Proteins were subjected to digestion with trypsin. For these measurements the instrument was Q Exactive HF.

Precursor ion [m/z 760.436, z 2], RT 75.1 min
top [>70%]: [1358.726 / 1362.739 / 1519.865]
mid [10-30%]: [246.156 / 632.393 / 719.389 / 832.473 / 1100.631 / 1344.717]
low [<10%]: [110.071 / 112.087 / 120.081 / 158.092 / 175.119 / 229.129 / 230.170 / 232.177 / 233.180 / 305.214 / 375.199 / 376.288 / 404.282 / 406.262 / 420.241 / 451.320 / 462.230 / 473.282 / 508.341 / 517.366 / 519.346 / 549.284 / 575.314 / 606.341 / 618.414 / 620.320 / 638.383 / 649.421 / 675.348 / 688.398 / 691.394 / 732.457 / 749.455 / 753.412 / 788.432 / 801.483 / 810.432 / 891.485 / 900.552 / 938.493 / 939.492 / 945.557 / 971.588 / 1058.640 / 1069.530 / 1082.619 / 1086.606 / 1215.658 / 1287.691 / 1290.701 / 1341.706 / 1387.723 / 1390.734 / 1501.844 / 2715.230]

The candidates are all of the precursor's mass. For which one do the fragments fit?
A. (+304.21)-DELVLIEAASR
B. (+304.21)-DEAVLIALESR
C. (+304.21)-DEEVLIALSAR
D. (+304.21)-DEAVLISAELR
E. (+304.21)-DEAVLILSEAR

E, peptide (+304.21)-DEAVLILSEAR.

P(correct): 99%
Fragment annotation: [(175.119, "y1"), (246.156, "y2"), (375.199, "y3"), (462.230, "y4"), (575.314, "y5"), (688.398, "y6"), (801.483, "y7"), (900.552, "y8"), (971.588, "y9"), (1100.631, "y10"), (420.241, "b1"), (549.284, "b2"), (620.320, "b3"), (719.389, "b4"), (832.473, "b5"), (945.557, "b6"), (1058.640, "b7"), (158.092, "y1-17"), (229.129, "y2-17"), (1082.619, "y10-18"), (691.394, "a4"), (1519.865, "precursor"), (112.087, "imm R-17"), (305.214, "intact tag")]